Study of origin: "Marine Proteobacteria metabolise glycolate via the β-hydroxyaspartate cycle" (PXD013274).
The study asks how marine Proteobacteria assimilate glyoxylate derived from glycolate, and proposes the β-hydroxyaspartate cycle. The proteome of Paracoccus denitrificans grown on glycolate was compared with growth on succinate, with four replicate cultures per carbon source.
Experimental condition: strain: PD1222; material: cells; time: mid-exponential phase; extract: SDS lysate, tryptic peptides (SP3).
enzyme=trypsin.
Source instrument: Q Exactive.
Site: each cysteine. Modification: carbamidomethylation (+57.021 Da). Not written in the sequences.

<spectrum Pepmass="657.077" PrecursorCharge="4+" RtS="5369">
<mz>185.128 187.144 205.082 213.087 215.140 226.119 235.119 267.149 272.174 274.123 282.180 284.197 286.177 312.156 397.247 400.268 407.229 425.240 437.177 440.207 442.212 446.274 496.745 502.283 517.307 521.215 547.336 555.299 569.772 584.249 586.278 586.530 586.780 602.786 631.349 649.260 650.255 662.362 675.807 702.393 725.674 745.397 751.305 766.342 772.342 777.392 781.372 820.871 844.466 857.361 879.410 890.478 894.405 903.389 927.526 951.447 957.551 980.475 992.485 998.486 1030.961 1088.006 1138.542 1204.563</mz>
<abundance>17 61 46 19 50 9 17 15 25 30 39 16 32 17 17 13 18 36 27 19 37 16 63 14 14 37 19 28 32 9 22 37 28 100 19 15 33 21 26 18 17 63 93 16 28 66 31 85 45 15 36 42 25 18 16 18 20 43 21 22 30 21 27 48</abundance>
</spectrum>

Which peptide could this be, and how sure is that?
LGIPAICIFPHSDPDLKTEGCER
Posterior probability: 0.99

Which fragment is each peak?
y4 at 521.22, y5 at 650.26, y6 at 751.31, y7++ at 440.21, y8 at 992.49, y8++ at 496.75, y10 at 1204.56, y10++ at 602.79, y13++ at 772.34, y14++ at 820.87, y15++ at 894.41, y17++ at 1030.96, y20+++ at 781.37, y20++++ at 586.28, b3 at 284.20, internal-IPA at 282.18, internal-PHSD at 437.18, internal-PAIC at 442.21, internal-PAICI at 555.30, internal-PHSDPD at 649.26, y20++++ isotope at 586.53, y20++++ 2nd isotope at 586.78